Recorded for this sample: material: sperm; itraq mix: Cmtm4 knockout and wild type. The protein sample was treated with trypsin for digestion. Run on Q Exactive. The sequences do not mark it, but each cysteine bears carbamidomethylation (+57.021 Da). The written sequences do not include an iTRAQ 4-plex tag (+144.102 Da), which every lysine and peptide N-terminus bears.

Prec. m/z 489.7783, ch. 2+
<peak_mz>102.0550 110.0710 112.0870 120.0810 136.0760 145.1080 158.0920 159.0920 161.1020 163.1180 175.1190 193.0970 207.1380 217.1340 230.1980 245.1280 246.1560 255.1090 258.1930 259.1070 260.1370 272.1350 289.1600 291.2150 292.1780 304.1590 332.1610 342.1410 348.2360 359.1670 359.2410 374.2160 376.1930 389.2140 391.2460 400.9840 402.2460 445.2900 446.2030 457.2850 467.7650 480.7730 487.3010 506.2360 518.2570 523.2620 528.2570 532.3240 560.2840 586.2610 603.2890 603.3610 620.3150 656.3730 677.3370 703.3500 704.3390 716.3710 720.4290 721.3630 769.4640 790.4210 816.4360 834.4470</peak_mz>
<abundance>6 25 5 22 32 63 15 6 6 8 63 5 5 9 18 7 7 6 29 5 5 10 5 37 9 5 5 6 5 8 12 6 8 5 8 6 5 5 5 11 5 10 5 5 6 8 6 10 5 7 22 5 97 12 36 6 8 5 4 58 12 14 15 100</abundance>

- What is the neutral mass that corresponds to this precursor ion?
  977.542 Da, which is the difference m/z − 1.00728 multiplied by 2.

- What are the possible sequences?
  * LTPFSNR [99%]

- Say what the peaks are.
  175.1190 y1
289.1600 y2
376.1930 y3
523.2620 y4
620.3150 y5
721.3630 y6
258.1930 b1
359.2410 b2
603.3610 b4
158.0920 y1-NH3
272.1350 y2-NH3
359.1670 y3-NH3
506.2360 y4-NH3
603.2890 y5-NH3
703.3500 y6-H2O
704.3390 y6-NH3
230.1980 a1
480.7730 precursor-H2O(2+)
217.1340 internal PF-CO
245.1280 internal PF
332.1610 internal PFS
446.2030 internal PFSN
112.0870 imm(R-NH3)
120.0810 imm(F)
145.1080 tag ion